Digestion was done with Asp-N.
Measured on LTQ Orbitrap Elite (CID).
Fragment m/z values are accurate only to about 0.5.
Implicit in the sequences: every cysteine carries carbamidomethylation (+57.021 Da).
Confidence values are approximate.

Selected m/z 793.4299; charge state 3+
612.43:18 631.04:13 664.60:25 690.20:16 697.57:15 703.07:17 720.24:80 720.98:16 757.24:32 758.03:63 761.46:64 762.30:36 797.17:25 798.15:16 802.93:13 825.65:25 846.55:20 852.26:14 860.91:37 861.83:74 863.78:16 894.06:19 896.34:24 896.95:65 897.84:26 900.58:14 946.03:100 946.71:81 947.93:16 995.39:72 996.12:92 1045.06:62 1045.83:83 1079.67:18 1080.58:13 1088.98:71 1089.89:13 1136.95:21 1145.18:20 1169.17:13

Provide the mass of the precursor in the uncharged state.
The m/z less the proton mass (1.00728), all multiplied by 3, is 2377.268 Da.

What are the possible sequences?
DAISVFYAQELQRAGAAVVVSLA
Confidence: 99%

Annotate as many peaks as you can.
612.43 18 unknown
631.04 13 unknown
664.60 25 unknown
690.20 16 unknown
697.57 15 unknown
703.07 17 unknown
720.24 80 unknown
720.98 16 unknown
757.24 32 unknown
758.03 63 unknown
761.46 64 b13^2+
762.30 36 unknown
797.17 25 b14^2+
798.15 16 unknown
802.93 13 unknown
825.65 25 b15^2+
846.55 20 unknown
852.26 14 unknown
860.91 37 b16^2+
861.83 74 unknown
863.78 16 unknown
894.06 19 unknown
896.34 24 unknown
896.95 65 b17^2+
897.84 26 unknown
900.58 14 unknown
946.03 100 b18^2+
946.71 81 unknown
947.93 16 unknown
995.39 72 b9 or b19^2+
996.12 92 unknown
1045.06 62 b20^2+
1045.83 83 unknown
1079.67 18 b21-H2O^2+
1080.58 13 unknown
1088.98 71 b21^2+
1089.89 13 unknown
1136.95 21 unknown
1145.18 20 b22^2+
1169.17 13 unknown

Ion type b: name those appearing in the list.
b13, b14, b15, b16, b17, b18, b20, b21 and b22.

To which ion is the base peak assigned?
Ion: b18^2+. m/z: 946.03. Corresponds to the first 18 residues (DAISVFYAQELQRAGAAV), charge 2+.

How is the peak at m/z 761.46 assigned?
The peak at m/z 761.46 is assigned to b13^2+, which represents the first 13 residues (DAISVFYAQELQR), charge 2+.